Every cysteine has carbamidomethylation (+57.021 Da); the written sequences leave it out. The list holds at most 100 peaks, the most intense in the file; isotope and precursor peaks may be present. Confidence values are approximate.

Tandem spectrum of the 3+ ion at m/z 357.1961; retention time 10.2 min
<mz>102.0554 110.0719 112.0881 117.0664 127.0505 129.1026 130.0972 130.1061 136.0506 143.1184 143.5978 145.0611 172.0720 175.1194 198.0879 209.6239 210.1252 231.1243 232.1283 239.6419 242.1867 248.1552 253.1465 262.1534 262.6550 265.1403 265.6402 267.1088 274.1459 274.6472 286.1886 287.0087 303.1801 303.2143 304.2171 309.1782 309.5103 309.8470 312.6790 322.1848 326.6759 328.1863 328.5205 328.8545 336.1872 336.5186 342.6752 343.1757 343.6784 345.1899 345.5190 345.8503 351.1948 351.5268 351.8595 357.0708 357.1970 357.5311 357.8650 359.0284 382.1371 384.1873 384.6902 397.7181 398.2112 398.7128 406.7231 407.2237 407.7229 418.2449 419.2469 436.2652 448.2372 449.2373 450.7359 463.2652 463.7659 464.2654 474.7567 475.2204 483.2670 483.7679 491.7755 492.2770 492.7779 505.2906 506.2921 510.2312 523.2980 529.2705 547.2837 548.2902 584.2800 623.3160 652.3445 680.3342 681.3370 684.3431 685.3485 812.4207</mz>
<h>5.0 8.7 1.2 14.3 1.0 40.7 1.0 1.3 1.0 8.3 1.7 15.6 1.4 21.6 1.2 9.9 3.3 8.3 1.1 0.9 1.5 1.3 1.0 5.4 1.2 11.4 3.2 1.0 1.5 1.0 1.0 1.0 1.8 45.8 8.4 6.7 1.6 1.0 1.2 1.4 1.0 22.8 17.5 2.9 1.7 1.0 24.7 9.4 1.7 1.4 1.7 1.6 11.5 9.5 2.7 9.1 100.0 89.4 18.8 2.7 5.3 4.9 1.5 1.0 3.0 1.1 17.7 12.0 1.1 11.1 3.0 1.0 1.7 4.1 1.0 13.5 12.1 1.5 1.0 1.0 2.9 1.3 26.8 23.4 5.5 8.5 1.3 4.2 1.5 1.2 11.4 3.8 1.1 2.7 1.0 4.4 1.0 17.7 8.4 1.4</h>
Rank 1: SGLKHEDKR 90%
PTMs: none; Molecular formula: C44H76N16O15; Protein: SERPINE1 mRNA-binding protein 1 (SERBP1, Q8NC51); Order not shown by the fragments: none
Annotated peaks: 102.0554 immonium E, 110.0719 immonium H, 112.0881 immonium R-NH3, 117.0664 a2, 127.0505 b2-H2O, 143.5978 y2-NH3++, 145.0611 b2, 175.1194 y1, 209.6239 y3++, 210.1252 y3++ iso1, 242.1867 int LK, 253.1465 b5-H2O++, 262.1534 b5++, 262.6550 b5++ iso1, 265.1403 y4-H2O++, 265.6402 y4-H2O++ iso1, 267.1088 int HE, 274.1459 y4++, 274.6472 y4++ iso1, 286.1886 y2-NH3, 303.2143 y2, 304.2171 y2 iso1, 309.1782 y7+++, 309.5103 y7+++ iso1, 309.8470 y7+++ iso2, 326.6759 b6++, 328.1863 y8+++, 328.5205 y8+++ iso1, 328.8545 y8+++ iso2, 342.6752 y5++, 343.1757 y5++ iso1, 343.6784 y5++ iso2, 351.1948 p-H2O+++, 351.5268 p-H2O+++ iso1, 351.8595 p-H2O+++ iso2, 357.1970 p+++, 357.5311 p+++ iso1, 357.8650 p+++ iso2, 382.1371 int HED, 384.1873 b7++, 384.6902 b7++ iso1, 397.7181 y6-H2O++, 398.2112 y6-NH3++, 398.7128 y6-NH3++ iso1, 406.7231 y6++, 407.2237 y6++ iso1, 407.7229 y6++ iso2, 418.2449 y3, 419.2469 y3 iso1, 436.2652 int GLKH, 448.2372 b8++, 463.2652 y7++, 463.7659 y7++ iso1, 464.2654 y7++ iso2, 483.2670 y8-NH3++, 483.7679 y8-NH3++ iso1, 491.7755 y8++, 492.2770 y8++ iso1, 492.7779 y8++ iso2, 505.2906 b5-H2O, 506.2921 b5-H2O iso1, 510.2312 int KHED, 523.2980 b5, 529.2705 y4-H2O, 547.2837 y4, 548.2902 y4 iso1, 652.3445 b6, 684.3431 y5, 685.3485 y5 iso1

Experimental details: organism=Homo sapiens. The sample: strain: HUVEC; material: endothelial cell lysate immunoprecipitate; treatment: VEGF; time: 60 min; method: nanoLC-MS/MS Q Exactive, label-free DDA. Peptide fragmentation: HCD.